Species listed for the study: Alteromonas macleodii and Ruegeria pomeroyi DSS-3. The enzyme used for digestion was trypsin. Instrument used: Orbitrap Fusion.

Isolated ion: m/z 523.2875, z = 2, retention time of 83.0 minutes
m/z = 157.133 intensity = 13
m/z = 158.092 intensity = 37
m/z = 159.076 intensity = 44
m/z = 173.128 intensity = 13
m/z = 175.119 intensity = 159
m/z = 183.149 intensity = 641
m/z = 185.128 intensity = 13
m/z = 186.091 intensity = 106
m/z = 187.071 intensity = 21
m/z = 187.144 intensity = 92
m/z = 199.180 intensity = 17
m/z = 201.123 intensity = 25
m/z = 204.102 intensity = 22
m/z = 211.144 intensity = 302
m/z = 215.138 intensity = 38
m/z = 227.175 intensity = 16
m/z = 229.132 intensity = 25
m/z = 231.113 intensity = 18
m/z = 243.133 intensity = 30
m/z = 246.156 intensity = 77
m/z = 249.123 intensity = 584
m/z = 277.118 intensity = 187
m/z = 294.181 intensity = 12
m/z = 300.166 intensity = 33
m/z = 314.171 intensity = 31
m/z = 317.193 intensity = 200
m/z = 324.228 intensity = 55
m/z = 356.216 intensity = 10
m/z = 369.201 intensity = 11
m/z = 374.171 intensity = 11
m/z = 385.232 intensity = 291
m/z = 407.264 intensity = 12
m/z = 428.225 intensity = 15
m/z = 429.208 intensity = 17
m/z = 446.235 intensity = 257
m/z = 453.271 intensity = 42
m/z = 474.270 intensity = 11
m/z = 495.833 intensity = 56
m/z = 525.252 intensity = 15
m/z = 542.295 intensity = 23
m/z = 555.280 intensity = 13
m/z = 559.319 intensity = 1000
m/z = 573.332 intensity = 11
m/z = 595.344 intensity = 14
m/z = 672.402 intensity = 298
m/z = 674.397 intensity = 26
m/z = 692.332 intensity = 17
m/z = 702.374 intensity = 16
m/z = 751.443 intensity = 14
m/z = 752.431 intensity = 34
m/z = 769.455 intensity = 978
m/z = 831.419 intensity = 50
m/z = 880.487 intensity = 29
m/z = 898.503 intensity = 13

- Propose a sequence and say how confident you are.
  FEPILEAAR
ID confidence: almost certain
Next best: none close

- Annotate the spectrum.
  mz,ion
559.319,y5
769.455,y7
183.149,int. PI-CO
249.123,a2
211.144,int. PI
672.402,y6
385.232,y7²⁺
446.235,y4
317.193,y3
277.118,b2
175.119,y1
246.156,y2
324.228,int. PIL
453.271,int. EPIL
215.138,int. LE-CO
158.092,y1-NH3
752.431,y7-NH3
300.166,y3-NH3
314.171,int. LEA
243.133,int. LE
880.487,y8-H2O
229.132,y2-NH3
542.295,y5-NH3
429.208,y4-NH3
199.180,int. IL-CO
227.175,int. IL
428.225,y4-H2O
751.443,y7-H2O
595.344,int. PILEAA
898.503,y8
374.171,b3
356.216,int. ILE